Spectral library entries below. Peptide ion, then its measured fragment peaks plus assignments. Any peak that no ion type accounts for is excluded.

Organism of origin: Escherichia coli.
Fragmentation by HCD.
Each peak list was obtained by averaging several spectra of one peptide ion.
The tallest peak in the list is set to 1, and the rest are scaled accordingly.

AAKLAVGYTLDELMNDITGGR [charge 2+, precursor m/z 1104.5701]
#1 157.133 (0.13) int(LA-CO)
#2 175.118 (0.08) y1
#3 185.128 (0.46) int(LA)
#4 221.091 (0.05) int(GY)
#5 228.134 (0.07) int(AVG)
#6 232.139 (0.06) y2
#7 284.192 (0.09) int(LAV)
#8 289.161 (0.25) y3
#9 304.127 (0.08) int(GYT-H2O)
#10 320.160 (0.07) int(VGY)
#11 322.139 (0.12) int(GYT)
#12 341.219 (0.14) int(LAVG)
#13 390.209 (0.39) y4
#14 391.200 (0.09) int(AVGY)
#15 421.206 (0.06) int(VGYT)
#16 503.294 (0.29) y5
#17 618.320 (0.19) y6
#18 619.333 (0.07) y6 isotope
#19 732.362 (0.45) y7
#20 863.403 (0.71) y8
#21 868.915 (0.05) y16-NH3^2
#22 877.428 (0.06) y16^2
#23 877.919 (0.05) y16^2 isotope
#24 960.974 (0.07) y18-NH3^2
#25 976.487 (0.51) y9
#26 1087.516 (0.10) y10-H2O
#27 1088.506 (0.05) y10-NH3
#28 1203.535 (0.05) y11-NH3
#29 1220.557 (1.00) y11
#30 1333.642 (0.66) y12
#31 1417.661 (0.06) y13-NH3
#32 1434.688 (0.91) y13
#33 1597.751 (0.21) y14
#34 1654.777 (0.44) y15
#35 1753.843 (0.06) y16
#36 1754.851 (0.07) y16 isotope
Assignment confidence: 99%

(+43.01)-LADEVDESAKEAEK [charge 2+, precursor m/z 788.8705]
#1 102.055 (0.10) imm. E
#2 129.102 (0.89) a1
#3 130.086 (0.18) y1-NH3
#4 147.113 (0.28) y1
#5 157.097 (0.78) b1
#6 187.072 (0.17) int(AD)
#7 200.139 (0.04) a2
#8 217.082 (0.06) int(ES)
#9 228.134 (0.26) b2
#10 245.077 (0.47) int(DE)
#11 258.145 (0.12) y2-H2O
#12 276.155 (0.09) y2
#13 288.120 (0.04) int(ESA)
#14 316.114 (0.40) int(ADE)
#15 326.135 (0.14) int(DEV-H2O)
#16 343.161 (0.37) b3
#17 344.144 (0.10) int(DEV)
#18 347.192 (0.20) y3
#19 415.181 (0.07) int(ADEV)
#20 458.225 (0.10) y4-H2O
#21 472.204 (0.32) b4
#22 476.236 (0.21) y4
#23 503.741 (0.06) y9^2
#24 553.271 (0.17) y10^2
#25 571.273 (0.06) b5
#26 604.331 (0.17) y5
#27 608.788 (0.13) y11-H2O^2
#28 617.793 (0.20) y11^2
#29 675.303 (0.20) y12^2
#30 710.825 (0.35) y13^2
#31 762.398 (0.34) y7
#32 780.357 (0.21) precursor-NH3^2
#33 873.427 (0.08) y8-H2O
#34 891.442 (0.30) y8
#35 988.453 (0.08) y9-H2O
#36 1006.468 (1.00) y9
#37 1087.522 (0.06) y10-H2O
#38 1105.537 (0.46) y10
#39 1216.568 (0.05) y11-H2O
#40 1234.575 (0.15) y11
#41 1349.607 (0.24) y12
#42 1420.641 (0.14) y13
Assignment confidence: 99%